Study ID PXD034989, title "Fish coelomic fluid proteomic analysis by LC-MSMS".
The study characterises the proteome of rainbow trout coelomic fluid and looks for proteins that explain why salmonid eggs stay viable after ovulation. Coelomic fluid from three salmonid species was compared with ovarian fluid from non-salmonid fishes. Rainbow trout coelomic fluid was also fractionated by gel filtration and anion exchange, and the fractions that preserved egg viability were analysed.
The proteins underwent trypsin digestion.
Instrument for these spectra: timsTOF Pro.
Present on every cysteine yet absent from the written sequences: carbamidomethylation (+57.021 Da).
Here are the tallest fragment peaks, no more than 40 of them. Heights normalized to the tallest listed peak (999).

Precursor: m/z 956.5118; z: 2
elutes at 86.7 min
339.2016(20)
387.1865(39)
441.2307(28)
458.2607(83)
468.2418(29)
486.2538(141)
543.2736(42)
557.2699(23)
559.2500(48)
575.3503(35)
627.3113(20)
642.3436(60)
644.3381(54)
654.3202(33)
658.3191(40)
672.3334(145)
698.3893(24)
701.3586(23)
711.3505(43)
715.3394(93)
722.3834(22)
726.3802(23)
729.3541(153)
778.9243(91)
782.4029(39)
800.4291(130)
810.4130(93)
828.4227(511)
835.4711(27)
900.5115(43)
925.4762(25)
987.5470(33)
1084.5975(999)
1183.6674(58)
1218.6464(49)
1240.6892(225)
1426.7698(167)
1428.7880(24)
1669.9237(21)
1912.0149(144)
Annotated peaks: 575.35 is y5 | 900.51 is y8 | 987.55 is y9 | 1084.60 is y10 | 1183.67 is y11 | 1240.69 is y12 | 1426.77 is y13 | 387.19 is b4 | 486.25 is b5 | 672.33 is b6 | 729.35 is b7 | 828.42 is b8 | 925.48 is b9 | 468.24 is b5-H2O | 654.32 is b6-H2O | 711.35 is b7-H2O | 810.41 is b8-H2O | 458.26 is a5 | 644.34 is a6 | 701.36 is a7 | 800.43 is a8 | 1912.01 is precursor
Assignment: GITDVWGVPSPIDTVVTR
Match confidence: 90%
Mods: none; Error: -0.6 ppm; Cleavages seen: 8 of 17; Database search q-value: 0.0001; Precursor neutral mass: 1911.009 Da